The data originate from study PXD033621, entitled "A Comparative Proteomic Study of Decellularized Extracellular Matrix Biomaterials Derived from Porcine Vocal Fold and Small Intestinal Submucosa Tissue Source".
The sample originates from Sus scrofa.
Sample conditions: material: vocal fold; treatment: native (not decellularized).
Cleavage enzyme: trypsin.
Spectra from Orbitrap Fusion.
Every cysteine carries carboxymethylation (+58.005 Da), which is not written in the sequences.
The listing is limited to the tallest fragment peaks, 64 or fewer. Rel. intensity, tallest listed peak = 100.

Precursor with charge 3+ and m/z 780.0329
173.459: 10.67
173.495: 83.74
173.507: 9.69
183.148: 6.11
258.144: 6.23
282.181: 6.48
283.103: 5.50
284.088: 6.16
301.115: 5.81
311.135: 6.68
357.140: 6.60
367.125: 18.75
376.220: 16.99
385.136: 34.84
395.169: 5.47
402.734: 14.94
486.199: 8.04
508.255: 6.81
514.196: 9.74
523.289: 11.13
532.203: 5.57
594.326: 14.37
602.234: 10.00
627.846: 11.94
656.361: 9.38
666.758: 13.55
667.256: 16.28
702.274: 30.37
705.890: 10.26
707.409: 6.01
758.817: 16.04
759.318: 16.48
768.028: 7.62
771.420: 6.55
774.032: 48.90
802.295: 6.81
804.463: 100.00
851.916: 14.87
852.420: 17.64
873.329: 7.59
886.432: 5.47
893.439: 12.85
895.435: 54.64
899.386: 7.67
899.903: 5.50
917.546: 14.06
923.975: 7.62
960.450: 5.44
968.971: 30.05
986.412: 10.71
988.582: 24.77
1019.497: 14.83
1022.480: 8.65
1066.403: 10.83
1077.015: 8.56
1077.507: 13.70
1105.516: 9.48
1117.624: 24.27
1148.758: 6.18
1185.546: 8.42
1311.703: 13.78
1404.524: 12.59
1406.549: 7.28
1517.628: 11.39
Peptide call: QGDTFSCMVGHEALPLAFTQK
Reliability: 99%
Modified residues: only the fixed ones | Matched intensity: 72%
Interpreted peaks:
  258.14 y2-NH3
  282.18 int(ALP)
  283.10 b3-H2O
  284.09 b3-NH3
  301.12 b3
  376.22 y3
  385.14 b4-NH3
  395.17 int(GHEA)
  402.73 y7^2+
  523.29 y4
  532.20 b5-NH3
  594.33 y5
  602.23 b11-H2O^2+
  627.85 y11^2+
  656.36 y12^2+
  666.76 b12-H2O^2+
  667.26 b12-H2O^2+ M+1
  702.27 b13-H2O^2+
  705.89 y13^2+
  707.41 y6
  758.82 b14-H2O^2+
  759.32 b14-H2O^2+ M+1
  771.42 y14^2+
  774.03 p-H2O^3+
  804.46 y7
  851.92 y15^2+
  852.42 y15^2+ M+1
  886.43 y16-H2O^2+
  895.44 y16^2+
  899.90 b17-NH3^2+
  917.55 y8
  960.45 y17-NH3^2+
  968.97 y17^2+
  988.58 y9
  1019.50 y18^2+
  1066.40 b10-H2O
  1077.02 y19^2+
  1077.51 y19^2+ M+1
  1105.52 y20^2+
  1117.62 y10
  1311.70 y12
  1404.52 b13-NH3